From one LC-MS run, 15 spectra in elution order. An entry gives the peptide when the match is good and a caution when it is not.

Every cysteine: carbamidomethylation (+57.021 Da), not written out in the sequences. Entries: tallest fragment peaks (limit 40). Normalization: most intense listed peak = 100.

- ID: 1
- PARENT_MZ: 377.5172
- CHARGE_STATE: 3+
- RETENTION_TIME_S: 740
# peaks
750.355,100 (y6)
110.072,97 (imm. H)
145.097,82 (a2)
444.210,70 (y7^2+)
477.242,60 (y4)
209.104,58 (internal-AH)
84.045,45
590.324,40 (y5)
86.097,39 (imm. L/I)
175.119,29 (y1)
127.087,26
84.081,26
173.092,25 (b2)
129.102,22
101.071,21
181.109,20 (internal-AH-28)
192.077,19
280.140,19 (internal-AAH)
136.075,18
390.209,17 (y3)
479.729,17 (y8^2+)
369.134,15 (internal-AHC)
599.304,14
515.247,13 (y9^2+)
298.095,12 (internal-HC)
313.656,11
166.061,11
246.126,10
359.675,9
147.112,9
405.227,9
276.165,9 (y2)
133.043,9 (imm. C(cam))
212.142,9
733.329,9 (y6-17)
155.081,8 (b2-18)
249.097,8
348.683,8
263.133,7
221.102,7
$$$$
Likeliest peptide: TAAHCISNTR (0.99)
Formula: C44H75N17O16S; Share of listed intensity explained: 72%; Observed mass: 1129.530 Da; Peptide ends: one end was not made by the enzyme

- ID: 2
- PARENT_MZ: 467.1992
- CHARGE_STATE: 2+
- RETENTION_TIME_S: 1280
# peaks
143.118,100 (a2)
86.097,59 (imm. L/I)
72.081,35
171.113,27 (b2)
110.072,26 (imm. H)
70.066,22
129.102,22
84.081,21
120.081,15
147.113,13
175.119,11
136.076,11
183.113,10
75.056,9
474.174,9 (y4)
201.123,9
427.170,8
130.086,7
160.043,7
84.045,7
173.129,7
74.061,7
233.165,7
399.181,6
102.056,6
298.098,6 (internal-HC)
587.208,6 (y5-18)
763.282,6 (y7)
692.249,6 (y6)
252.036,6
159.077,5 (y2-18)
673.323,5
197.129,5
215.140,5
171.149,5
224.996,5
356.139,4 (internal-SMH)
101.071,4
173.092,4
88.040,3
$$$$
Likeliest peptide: GIASMHCSA (0.60)
Observed mass: 932.384 Da

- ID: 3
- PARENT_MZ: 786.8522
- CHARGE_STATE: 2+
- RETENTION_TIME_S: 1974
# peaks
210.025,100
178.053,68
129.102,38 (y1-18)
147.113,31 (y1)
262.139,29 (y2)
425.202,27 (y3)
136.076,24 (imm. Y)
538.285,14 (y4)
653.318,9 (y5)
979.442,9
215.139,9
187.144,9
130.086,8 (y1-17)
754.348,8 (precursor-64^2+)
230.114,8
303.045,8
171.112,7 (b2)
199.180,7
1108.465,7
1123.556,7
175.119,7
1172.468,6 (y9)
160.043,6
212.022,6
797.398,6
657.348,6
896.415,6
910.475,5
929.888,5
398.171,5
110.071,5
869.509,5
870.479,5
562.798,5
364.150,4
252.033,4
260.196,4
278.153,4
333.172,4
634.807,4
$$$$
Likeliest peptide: IGTQEM[Oxidation]NEDIYDK isolated at M+1 (0.99)
Formula: C65H102N16O27S; Share of listed intensity explained: 38%; Observed mass: 1571.690 Da (M+1 peak)

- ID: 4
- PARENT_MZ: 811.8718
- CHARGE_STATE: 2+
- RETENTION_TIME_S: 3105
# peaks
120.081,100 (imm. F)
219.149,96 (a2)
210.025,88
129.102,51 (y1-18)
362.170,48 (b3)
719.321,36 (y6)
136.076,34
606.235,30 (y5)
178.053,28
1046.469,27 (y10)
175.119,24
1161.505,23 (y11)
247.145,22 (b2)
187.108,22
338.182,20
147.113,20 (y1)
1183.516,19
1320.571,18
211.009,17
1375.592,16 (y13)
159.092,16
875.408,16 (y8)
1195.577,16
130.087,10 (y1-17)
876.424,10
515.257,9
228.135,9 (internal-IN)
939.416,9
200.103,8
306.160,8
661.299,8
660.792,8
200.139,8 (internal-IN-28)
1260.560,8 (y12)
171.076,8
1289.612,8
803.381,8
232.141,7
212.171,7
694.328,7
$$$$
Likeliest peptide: FVDVDGNGVINDDDK isolated at M+1 (0.99)
Formula: C68H104N18O28; Share of listed intensity explained: 56%; Observed mass: 1621.729 Da (M+1 peak)

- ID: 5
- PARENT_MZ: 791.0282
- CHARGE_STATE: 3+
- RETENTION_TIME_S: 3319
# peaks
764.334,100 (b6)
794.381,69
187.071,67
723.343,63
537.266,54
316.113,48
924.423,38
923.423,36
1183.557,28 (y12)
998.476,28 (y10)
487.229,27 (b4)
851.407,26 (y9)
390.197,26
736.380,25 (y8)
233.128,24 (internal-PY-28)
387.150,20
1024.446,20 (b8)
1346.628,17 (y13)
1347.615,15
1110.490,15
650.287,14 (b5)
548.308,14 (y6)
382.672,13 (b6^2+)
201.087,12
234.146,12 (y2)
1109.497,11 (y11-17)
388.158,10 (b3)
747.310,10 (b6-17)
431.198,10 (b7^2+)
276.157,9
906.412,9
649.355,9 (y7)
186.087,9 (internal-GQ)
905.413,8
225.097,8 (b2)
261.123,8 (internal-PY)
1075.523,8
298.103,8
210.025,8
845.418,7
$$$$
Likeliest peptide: HSYVYNPYYGQFDSTGGTVSK isolated at M+1 (0.99)
Formula: C108H148N26O35; Share of listed intensity explained: 45%; Observed mass: 2370.063 Da (M+1 peak)

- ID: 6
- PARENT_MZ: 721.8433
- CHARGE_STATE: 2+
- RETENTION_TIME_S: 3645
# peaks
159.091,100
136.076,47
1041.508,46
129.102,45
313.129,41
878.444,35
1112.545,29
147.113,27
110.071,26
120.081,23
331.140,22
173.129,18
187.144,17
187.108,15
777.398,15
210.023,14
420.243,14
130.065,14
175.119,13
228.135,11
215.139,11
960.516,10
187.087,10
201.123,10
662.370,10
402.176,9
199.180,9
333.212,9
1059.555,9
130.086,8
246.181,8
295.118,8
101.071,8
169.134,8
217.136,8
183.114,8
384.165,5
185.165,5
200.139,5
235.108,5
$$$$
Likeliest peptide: no reliable match
Observed mass: 1441.672 Da

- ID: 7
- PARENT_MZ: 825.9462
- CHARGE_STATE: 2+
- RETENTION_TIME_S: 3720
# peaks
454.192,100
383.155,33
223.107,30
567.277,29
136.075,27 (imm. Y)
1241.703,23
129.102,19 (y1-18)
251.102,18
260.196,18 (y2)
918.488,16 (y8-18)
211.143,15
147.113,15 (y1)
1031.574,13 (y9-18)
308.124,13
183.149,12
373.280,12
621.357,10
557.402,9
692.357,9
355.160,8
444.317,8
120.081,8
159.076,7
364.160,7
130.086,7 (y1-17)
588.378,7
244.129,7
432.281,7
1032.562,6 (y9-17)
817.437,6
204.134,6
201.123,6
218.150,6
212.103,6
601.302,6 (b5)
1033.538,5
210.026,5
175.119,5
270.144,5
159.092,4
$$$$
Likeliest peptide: KAICQILVDEGYIK isolated at M+1 (0.55) or KAICQ[Deamidated]ILVDEGYIK (0.05)
The extra dalton could be deamidation or an isotope peak.
Observed mass: 1649.878 Da (M+1 peak)

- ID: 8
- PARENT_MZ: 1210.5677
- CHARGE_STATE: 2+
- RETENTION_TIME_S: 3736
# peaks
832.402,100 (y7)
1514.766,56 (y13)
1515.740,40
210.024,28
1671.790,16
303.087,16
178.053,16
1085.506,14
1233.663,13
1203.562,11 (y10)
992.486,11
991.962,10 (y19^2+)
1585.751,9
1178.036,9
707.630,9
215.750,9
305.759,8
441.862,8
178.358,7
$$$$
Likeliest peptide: YSWGPEGGAPTIEEIPDSEKEK isolated at M+1 (0.60)
Observed mass: 2419.121 Da (M+1 peak)

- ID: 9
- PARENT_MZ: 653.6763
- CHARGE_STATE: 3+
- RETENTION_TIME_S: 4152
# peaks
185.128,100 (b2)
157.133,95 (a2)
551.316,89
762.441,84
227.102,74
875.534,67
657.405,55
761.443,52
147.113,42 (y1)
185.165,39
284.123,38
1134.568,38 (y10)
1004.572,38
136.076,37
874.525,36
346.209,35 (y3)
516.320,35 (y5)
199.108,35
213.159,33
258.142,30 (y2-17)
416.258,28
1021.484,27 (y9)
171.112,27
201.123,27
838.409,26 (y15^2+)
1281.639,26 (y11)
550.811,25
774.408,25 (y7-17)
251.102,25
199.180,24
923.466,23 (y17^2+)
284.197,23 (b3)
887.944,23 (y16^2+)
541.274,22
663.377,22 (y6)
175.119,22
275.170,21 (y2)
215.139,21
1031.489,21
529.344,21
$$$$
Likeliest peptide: LAVAGQ[Deamidated]HFLDDQFGLAQK (0.50) or LAVAGQHFLDDQFGLAQK isolated at M+1 (0.40)
The extra dalton could be deamidation or an isotope peak.
Observed mass: 1958.007 Da

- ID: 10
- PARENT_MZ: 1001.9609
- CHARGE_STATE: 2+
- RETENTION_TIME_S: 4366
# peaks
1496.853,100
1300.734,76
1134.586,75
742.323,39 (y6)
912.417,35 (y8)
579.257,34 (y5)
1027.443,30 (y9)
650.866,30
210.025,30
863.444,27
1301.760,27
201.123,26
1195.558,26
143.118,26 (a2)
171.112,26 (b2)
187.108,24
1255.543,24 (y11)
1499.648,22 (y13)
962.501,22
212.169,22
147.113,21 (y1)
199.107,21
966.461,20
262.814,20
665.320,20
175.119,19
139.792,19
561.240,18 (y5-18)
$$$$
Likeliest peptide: AVVSFN[Deamidated]EDIDGLYGTCNK (0.75) or AVVSFNEDIDGLYGTCNK isolated at M+1 (0.15)
The extra dalton could be deamidation or an isotope peak.
Observed mass: 2001.907 Da

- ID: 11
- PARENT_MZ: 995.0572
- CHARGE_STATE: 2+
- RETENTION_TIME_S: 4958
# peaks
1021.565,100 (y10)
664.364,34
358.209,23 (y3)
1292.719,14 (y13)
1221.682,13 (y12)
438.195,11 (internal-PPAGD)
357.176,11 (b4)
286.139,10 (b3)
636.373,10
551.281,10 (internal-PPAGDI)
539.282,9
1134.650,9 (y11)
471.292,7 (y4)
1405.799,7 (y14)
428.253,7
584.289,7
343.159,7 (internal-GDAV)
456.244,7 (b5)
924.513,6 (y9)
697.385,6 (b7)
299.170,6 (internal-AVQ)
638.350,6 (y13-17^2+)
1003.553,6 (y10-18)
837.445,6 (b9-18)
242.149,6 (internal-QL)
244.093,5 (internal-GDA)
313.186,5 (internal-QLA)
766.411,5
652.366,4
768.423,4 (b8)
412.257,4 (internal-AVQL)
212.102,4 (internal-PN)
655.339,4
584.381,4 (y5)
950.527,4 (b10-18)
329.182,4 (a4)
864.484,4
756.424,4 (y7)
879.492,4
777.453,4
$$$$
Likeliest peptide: LGDAVQLASLPPAGDILPNK (0.99)
Formula: C89H149N23O28; Share of listed intensity explained: 77%; Observed mass: 1988.100 Da; Peptide ends: one end was not made by the enzyme

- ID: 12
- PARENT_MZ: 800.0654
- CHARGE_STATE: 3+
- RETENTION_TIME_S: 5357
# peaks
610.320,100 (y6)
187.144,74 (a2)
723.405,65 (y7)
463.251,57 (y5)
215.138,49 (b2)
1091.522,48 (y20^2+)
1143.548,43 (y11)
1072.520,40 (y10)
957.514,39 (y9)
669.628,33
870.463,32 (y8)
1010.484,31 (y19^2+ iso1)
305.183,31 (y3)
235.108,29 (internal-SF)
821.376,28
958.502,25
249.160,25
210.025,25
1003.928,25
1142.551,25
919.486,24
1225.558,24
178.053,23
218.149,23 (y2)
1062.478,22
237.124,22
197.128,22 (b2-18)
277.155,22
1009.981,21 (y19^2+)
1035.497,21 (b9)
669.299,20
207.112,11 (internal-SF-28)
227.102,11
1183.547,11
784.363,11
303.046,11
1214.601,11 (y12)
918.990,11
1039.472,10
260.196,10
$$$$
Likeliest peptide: LTYGTDRLDFAADSFIFGTSAK isolated at M+2 (0.99)
Formula: C109H162N26O35; Share of listed intensity explained: 64%; Observed mass: 2397.174 Da (M+2 peak)

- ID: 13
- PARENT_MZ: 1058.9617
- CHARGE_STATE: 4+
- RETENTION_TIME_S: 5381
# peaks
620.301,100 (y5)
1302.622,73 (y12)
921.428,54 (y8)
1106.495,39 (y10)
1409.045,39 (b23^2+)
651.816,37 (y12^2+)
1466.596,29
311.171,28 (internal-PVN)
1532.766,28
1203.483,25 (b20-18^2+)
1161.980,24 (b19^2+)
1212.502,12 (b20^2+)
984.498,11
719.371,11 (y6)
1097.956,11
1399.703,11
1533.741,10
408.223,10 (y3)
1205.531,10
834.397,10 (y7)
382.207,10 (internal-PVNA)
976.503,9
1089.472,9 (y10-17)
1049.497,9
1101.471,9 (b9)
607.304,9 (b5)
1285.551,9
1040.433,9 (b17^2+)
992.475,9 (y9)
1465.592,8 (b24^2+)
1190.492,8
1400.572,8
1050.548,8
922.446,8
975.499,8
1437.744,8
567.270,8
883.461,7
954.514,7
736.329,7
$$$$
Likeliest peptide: KDVTYSYEDGDLYHFMDNETYDDIPVNASDVPDNFK isolated at M+1 (0.90)
Formula: C187H263N43O68S; Share of listed intensity explained: 71%; Observed mass: 4231.818 Da (M+1 peak)

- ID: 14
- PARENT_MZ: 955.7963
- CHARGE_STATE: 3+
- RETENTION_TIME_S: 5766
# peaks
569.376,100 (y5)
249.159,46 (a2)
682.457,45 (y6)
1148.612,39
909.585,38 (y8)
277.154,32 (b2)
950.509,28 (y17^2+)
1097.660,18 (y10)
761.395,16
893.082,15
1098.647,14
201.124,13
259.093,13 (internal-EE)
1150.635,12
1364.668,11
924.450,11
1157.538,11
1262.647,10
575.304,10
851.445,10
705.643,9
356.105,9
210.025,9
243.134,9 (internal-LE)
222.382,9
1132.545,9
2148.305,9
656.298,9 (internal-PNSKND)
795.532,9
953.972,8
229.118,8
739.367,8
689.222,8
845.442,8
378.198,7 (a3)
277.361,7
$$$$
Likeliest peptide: YLEEDEADPNSKNDFGMNIIPALLR isolated at M+1 (0.70) or YLEEDEADPDSKNDFGMNIIPALLR (0.20)
Another sequence also explains some of the peaks.
Observed mass: 2864.367 Da (M+1 peak)

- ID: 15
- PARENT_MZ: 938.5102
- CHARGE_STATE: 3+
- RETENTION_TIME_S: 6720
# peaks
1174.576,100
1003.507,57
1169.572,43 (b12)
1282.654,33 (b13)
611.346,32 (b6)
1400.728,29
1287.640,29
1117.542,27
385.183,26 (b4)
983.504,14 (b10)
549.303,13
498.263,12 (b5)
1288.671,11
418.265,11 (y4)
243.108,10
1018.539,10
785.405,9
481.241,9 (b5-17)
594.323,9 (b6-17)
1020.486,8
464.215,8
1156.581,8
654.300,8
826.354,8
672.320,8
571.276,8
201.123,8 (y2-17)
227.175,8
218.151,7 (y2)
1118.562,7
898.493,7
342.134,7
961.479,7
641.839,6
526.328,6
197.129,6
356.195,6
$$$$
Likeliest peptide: AANQILTDGVADLILLGNPDEIM[Oxidation]SLAK isolated at M+2 (0.50) or AANQILTDGVADLILLGNP[Oxidation]DEIMSLAK isolated at M+2 (0.40)
Same sequence; the site is what is uncertain.
Observed mass: 2812.509 Da (M+2 peak)

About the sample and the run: Sample details: organism: human gut metagenome; material: feces; clinical group: healthy; extract: protein fraction from sequential DNA/RNA/protein extraction, in-gel tryptic digest. Digestion enzyme: trypsin. Recorded on Q Exactive HF.